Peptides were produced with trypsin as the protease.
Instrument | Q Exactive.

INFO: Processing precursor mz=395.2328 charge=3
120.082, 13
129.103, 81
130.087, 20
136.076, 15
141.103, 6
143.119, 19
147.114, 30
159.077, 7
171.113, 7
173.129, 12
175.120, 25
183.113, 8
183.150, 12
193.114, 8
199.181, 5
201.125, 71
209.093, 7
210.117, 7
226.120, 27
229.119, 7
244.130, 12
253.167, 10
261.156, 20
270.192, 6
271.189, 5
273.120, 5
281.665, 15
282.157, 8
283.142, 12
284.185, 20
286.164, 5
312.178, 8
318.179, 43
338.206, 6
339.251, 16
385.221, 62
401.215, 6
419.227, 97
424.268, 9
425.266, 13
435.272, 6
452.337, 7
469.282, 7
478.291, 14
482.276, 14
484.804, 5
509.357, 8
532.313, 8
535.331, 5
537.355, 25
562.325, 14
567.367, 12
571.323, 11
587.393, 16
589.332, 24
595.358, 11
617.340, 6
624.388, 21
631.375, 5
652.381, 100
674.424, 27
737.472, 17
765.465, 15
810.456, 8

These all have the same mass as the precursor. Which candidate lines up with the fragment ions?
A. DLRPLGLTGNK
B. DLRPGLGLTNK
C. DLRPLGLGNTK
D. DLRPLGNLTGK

A
Tally of matched b and y ions: 15 for A, 9 for B, 13 for C and 10 for D.

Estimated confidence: firm, 99%
Assigned peaks: 147.114 = y1, 261.156 = y2, 318.179 = y3, 419.227 = y4, 210.117 = y4++, 532.313 = y5, 589.332 = y6, 478.291 = y9++, 229.119 = b2, 385.221 = b3, 193.114 = b3++, 482.276 = b4, 595.358 = b5, 652.381 = b6, 765.465 = b7, 129.103 = y1-H2O, 130.087 = y1-NH3, 244.130 = y2-NH3, 401.215 = y4-H2O, 571.323 = y6-H2O, 286.164 = y6-H2O++, 469.282 = y9-H2O++, 201.125 = a2, 567.367 = a5, 624.388 = a6, 737.472 = a7, 143.119 = int(LG-CO), 159.077 = int(TG), 171.113 = int(LG), 270.192 = int(LR), 273.120 = int(TGN), 424.268 = int(RPLG)